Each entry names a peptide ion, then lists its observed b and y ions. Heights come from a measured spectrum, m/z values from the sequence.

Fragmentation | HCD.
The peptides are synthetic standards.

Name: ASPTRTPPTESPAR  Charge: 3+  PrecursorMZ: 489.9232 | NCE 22
1. 159.076 ... 20 "b2"
2. 343.209 ... 3 "y3"
3. 356.193 ... 3 "b7²⁺"
4. 404.719 ... 2 "b8²⁺"
5. 427.722 ... 8 "y8²⁺"
6. 430.241 ... 7 "y4"
7. 455.243 ... 2 "b9²⁺"
8. 478.246 ... 5 "y9²⁺"
9. 559.283 ... 5 "y5"
10. 606.820 ... 5 "y11²⁺"
11. 614.326 ... 5 "b6"
12. 655.347 ... 100 "y12²⁺"
13. 660.331 ... 3 "y6"
14. 698.863 ... 2 "y13²⁺"
15. 757.384 ... 3 "y7"

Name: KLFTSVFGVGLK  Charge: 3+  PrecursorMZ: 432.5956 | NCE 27
1. 147.113 ... 7 "y1"
2. 159.113 ... 2 "y3²⁺"
3. 242.186 ... 2 "b2"
4. 260.197 ... 4 "y2"
5. 310.692 ... 25 "y6²⁺"
6. 317.218 ... 21 "y3"
7. 360.226 ... 1 "y7²⁺"
8. 389.255 ... 2 "b3"
9. 416.287 ... 12 "y4"
10. 473.308 ... 75 "y5"
11. 490.302 ... 4 "b4"
12. 577.334 ... 39 "b5"
13. 620.377 ... 100 "y6"
14. 676.403 ... 37 "b6"
15. 719.445 ... 6 "y7"
16. 806.477 ... 1 "y8"
17. 880.493 ... 3 "b8"

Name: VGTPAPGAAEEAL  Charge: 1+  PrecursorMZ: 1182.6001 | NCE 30
1. 258.145 ... 2 "b3"
2. 532.261 ... 2 "y5"
3. 651.346 ... 5 "b8"
4. 722.383 ... 4 "b9"
5. 757.373 ... 100 "y8"
6. 828.410 ... 4 "y9"
7. 851.426 ... 3 "b10"
8. 925.463 ... 26 "y10"
9. 980.468 ... 5 "b11"
10. 1026.510 ... 4 "y11"
11. 1051.505 ... 3 "b12"

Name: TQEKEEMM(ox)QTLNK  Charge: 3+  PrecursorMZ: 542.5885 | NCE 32
1. 147.113 ... 58 "y1"
2. 230.114 ... 100 "b2"
3. 244.129 ... 25 "b4²⁺"
4. 261.156 ... 86 "y2"
5. 359.156 ... 11 "b3"
6. 373.172 ... 8 "b6²⁺"
7. 374.240 ... 38 "y3"
8. 375.694 ... 13 "y6²⁺"
9. 438.692 ... 7 "b7²⁺"
10. 441.215 ... 4 "y7²⁺"
11. 475.287 ... 61 "y4"
12. 487.251 ... 8 "b4"
13. 512.210 ... 6 "b8²⁺"
14. 603.346 ... 61 "y5"
15. 616.294 ... 13 "b5"
16. 626.763 ... 7 "b10²⁺"
17. 634.305 ... 36 "y10²⁺"
18. 698.826 ... 71 "y11²⁺"
19. 745.336 ... 59 "b6"
20. 750.381 ... 52 "y6"
21. 762.855 ... 7 "y12²⁺"
22. 876.377 ... 22 "b7"
23. 881.422 ... 19 "y7"
24. 1010.465 ... 11 "y8"
25. 1023.412 ... 9 "b8"
26. 1139.507 ... 24 "y9"

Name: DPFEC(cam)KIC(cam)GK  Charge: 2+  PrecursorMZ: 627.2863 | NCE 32
1. 147.113 ... 5 "y1"
2. 204.134 ... 16 "y2"
3. 213.087 ... 19 "b2"
4. 360.155 ... 12 "b3"
5. 364.165 ... 34 "y3"
6. 383.191 ... 4 "y6²⁺"
7. 447.712 ... 3 "y7²⁺"
8. 477.249 ... 17 "y4"
9. 489.198 ... 7 "b4"
10. 521.246 ... 21 "y8²⁺"
11. 569.773 ... 100 "y9²⁺"
12. 605.344 ... 10 "y5"
13. 649.229 ... 3 "b5"
14. 765.375 ... 34 "y6"
15. 777.324 ... 2 "b6"
16. 890.408 ... 4 "b7"
17. 894.417 ... 39 "y7"
18. 1041.486 ... 29 "y8"
19. 1050.438 ... 2 "b8"

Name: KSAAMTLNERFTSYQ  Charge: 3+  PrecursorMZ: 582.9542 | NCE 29
1. 147.076 ... 100 "y1"
2. 216.134 ... 2 "b2"
3. 310.140 ... 14 "y2"
4. 358.208 ... 3 "b4"
5. 489.249 ... 5 "b5"
6. 551.787 ... 5 "b10²⁺"
7. 579.283 ... 2 "y9²⁺"
8. 590.297 ... 7 "b6"
9. 625.322 ... 3 "b11²⁺"
10. 675.845 ... 14 "b12²⁺"
11. 703.381 ... 3 "b7"
12. 719.361 ... 35 "b13²⁺"
13. 800.893 ... 26 "b14²⁺"
14. 801.389 ... 24 "y6"
15. 817.424 ... 2 "b8"
16. 930.432 ... 1 "y7"
17. 1044.474 ... 2 "y8"